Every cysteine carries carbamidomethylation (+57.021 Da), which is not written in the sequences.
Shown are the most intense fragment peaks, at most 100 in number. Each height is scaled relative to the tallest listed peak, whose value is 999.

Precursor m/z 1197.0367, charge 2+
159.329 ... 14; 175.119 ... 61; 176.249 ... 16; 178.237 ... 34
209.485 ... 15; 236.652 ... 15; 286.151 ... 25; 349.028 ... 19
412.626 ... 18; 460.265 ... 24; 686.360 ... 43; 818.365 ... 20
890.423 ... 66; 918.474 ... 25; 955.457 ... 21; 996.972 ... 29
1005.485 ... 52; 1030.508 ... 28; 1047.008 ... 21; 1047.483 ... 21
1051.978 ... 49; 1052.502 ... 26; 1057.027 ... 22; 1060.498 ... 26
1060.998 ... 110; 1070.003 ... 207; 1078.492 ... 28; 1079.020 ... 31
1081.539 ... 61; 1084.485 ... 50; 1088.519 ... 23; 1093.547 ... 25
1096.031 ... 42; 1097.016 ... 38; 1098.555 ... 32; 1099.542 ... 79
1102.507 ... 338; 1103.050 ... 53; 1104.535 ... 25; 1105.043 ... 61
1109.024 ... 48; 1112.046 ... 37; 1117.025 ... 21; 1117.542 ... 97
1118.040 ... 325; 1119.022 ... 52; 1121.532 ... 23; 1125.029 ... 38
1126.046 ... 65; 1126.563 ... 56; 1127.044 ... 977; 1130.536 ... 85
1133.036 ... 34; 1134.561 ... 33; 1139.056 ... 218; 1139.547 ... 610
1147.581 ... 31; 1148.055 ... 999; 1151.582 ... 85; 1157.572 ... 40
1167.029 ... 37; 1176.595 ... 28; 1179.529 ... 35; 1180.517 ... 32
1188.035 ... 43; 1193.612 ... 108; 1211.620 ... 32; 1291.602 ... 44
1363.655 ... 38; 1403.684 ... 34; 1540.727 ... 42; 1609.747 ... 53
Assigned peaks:
mz,ion
175.119,y1 +R
460.265,y3 +RE
686.360,y5 +PE
1291.602,y10
890.423,b8
1102.507,b10 +PD
1403.684,b13 +TSL
1540.727,b14 +H
286.151,y2-H2O
1193.612,y10-H3PO4
1109.024,y18-H2O++
1104.535,y19-H3PO4++
1084.485,b10-H2O
1609.747,b15-H3PO4
1060.998,b19-H3PO4++
1148.055,p-H3PO4++
1188.035,p-H2O++
1105.043,y19-H3PO4++ iso1
Leading candidate: SASTNCLRPDTSLHS[+79.9663]PERER - probable
Modified residues: phosphorylation on S15
Calculated monoisotopic mass: 2392.0591 Da
Precursor error: -0.1 ppm
Explained intensity: 34%
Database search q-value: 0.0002
Measured neutral mass: 2392.059 Da
Stretches of unproven order: S1-R8, P9-D10, T11-L13, P16-E17, R18-E19

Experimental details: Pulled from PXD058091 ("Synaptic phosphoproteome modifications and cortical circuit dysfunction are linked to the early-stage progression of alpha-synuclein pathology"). This one is from Mus musculus. Conditions of this sample: strain: C57; material: sensorimotor cortex homogenate; treatment: monomeric alpha-synuclein (control); time: 3 months post-injection; extract: phosphopeptide enrichment (PolyMAC). Protein digestion was performed with trypsin. Fragmentation by HCD; spectra measured on Orbitrap Fusion Lumos.